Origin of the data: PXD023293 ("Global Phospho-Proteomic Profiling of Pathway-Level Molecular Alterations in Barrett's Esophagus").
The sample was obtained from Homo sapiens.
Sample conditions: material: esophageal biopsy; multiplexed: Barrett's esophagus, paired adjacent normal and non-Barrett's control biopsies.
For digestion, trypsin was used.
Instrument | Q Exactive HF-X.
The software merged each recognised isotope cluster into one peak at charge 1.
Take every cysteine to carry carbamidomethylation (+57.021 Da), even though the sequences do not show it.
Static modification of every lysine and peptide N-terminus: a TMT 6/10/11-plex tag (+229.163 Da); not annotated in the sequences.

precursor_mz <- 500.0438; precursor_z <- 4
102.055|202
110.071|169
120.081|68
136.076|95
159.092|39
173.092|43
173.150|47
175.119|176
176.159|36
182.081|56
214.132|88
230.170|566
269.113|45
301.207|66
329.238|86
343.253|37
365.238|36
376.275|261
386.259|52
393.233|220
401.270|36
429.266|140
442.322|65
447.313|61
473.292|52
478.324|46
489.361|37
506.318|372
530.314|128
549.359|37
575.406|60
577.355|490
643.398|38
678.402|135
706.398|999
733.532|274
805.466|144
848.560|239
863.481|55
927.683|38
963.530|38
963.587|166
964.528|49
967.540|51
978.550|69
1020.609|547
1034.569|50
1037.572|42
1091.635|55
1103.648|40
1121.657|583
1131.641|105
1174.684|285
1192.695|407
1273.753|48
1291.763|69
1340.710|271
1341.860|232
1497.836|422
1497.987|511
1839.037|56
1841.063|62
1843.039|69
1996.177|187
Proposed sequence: YLAEVATGDDKK
Confidence: very high
Matched intensity: 63%; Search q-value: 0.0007; Species: Homo sapiens; Observed mass: 1996.146 Da; Order taken from the database: none
Fragment assignments:
* 102.055 = E immonium
* 136.076 = Y immonium
* 173.092 = int AT
* 230.170 = intact tag
* 365.238 = a1
* 376.275 = y1
* 393.233 = b1
* 473.292 = y4-18(2+)
* 478.324 = a2
* 506.318 = b2
* 549.359 = a3
* 577.355 = b3
* 678.402 = a4
* 706.398 = b4
* 733.532 = y2
* 805.466 = b5
* 848.560 = y3
* 963.587 = y4
* 1020.609 = y5
* 1034.569 = b8
* 1103.648 = y6-18
* 1121.657 = y6
* 1174.684 = y7-18
* 1192.695 = y7
* 1273.753 = y8-18
* 1291.763 = y8